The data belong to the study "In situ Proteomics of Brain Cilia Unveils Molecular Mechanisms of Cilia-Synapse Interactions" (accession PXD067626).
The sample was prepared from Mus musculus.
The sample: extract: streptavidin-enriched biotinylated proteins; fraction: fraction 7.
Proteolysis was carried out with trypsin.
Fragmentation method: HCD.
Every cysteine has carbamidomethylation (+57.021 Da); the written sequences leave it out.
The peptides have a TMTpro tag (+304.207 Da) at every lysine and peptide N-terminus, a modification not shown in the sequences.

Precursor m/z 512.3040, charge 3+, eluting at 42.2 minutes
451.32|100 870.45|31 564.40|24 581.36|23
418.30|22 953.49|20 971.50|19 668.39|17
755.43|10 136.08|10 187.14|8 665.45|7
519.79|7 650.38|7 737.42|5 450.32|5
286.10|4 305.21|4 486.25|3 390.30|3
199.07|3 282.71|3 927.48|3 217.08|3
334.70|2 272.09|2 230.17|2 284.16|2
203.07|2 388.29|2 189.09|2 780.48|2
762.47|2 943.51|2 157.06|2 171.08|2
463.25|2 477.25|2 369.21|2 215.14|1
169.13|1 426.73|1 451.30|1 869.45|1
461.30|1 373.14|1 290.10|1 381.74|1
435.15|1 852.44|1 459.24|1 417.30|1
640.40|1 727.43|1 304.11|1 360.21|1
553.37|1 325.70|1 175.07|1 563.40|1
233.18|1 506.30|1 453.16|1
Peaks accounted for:
| m/z | ion |
|---|---|
| 136.08 | imm Y |
| 157.06 | SS-H2O internal |
| 175.07 | SS internal |
| 187.14 | TI-CO internal |
| 189.09 | DT-CO internal |
| 199.07 | DT-H2O internal |
| 203.07 | SD internal |
| 215.14 | TI internal |
| 217.08 | DT internal |
| 272.09 | SSD-H2O internal |
| 282.71 | y2 2+ |
| 286.10 | SDT-H2O internal |
| 290.10 | SSD internal |
| 304.11 | SDT internal |
| 305.21 | tag ion |
| 381.74 | y4-H2O 2+ |
| 390.30 | a1 |
| 418.30 | b1 |
| 451.32 | y1 |
| 453.16 | YSSD internal |
| 506.30 | precursor-H2O 3+ |
| 553.37 | a2 |
| 564.40 | y2 |
| 581.36 | b2 |
| 640.40 | a3 |
| 650.38 | b3-H2O |
| 665.45 | y3 |
| 668.39 | b3 |
| 727.43 | a4 |
| 737.42 | b4-H2O |
| 755.43 | b4 |
| 762.47 | y4-H2O |
| 780.48 | y4 |
| 852.44 | b5-H2O |
| 870.45 | b5 |
| 943.51 | a6 |
| 953.49 | b6-H2O |
| 971.50 | b6 |
Possible sequences: {"IYSSDTIK": "99%"}
Modifications: only the fixed ones | Monoisotopic mass: 1533.8900 Da | Intensity explained: 87% | Backbone bonds with an ion: 7 of 7